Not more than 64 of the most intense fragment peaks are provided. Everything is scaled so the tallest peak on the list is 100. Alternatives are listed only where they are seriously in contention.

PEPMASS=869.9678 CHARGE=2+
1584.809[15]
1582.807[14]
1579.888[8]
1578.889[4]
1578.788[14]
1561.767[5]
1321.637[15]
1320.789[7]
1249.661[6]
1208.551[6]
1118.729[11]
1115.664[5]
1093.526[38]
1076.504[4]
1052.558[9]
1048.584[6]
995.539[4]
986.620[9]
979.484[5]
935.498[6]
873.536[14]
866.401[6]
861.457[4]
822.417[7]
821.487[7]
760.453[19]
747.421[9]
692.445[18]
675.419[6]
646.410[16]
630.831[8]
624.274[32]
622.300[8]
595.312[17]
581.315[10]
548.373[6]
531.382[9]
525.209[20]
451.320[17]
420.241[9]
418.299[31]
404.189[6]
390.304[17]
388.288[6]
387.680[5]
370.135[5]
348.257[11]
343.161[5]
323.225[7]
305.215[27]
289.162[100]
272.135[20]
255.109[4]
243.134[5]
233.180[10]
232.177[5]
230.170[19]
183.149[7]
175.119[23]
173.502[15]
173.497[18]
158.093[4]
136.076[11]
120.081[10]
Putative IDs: {"[+304.2071]-ILDNLLEGYDNR": "99%"}
Calculated mass: 1737.9222 Da; Backbone bonds with an ion: 10 of 11; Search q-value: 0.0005; From protein: Gamma-aminobutyric acid receptor subunit alpha-6 (Gabra6, P30191); Taxon: Rattus norvegicus
Ions assigned: 136.08 (imm(Y)) | 158.09 (y1-NH3) | 175.12 (y1) | 243.13 (LE internal) | 272.14 (y2-NH3) | 289.16 (y2) | 305.22 (tag ion) | 343.16 (LDN internal) | 390.30 (a1) | 404.19 (y3) | 418.30 (b1) | 531.38 (b2) | 624.27 (y5) | 646.41 (b3) | 760.45 (b4) | 861.46 (precursor-NH3^2) | 866.40 (y7) | 873.54 (b5) | 979.48 (y8) | 986.62 (b6) | 1076.50 (y9-NH3) | 1093.53 (y9) | 1115.66 (b7) | 1208.55 (y10) | 1321.64 (y11)
Another precursor seems to contribute: [+304.2071]-DSDLSLLPPPLLR (2+), giving 622.30 (b3) | 692.45 (y6) | 822.42 (b5) | 935.50 (b6) | 1048.58 (b7) | 1118.73 (y10) | 1320.79 (y12)

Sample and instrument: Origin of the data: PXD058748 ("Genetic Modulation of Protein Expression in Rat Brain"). Sample organism: Rattus norvegicus. The sample: material: whole brain. Enzyme: trypsin. For these measurements the instrument was Orbitrap Fusion and fragmentation was done by HCD.